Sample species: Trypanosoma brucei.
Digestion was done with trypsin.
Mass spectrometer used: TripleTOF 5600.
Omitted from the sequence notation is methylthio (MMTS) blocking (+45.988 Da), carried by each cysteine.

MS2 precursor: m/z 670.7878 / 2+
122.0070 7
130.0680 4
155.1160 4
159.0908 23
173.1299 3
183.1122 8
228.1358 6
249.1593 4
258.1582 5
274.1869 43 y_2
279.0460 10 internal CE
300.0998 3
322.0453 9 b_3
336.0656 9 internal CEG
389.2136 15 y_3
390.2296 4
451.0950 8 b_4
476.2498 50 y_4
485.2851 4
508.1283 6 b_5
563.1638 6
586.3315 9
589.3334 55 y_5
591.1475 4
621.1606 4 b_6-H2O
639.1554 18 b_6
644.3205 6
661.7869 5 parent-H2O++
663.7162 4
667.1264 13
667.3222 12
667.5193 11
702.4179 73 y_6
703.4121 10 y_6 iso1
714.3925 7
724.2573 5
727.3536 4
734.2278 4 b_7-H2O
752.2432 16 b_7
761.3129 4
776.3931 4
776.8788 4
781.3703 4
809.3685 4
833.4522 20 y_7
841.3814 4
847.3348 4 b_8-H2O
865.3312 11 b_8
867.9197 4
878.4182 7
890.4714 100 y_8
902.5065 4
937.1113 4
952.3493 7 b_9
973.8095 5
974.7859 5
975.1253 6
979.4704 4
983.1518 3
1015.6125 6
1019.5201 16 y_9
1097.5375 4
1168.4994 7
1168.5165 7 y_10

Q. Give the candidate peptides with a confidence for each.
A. GDCEGMLLSDVR 0.99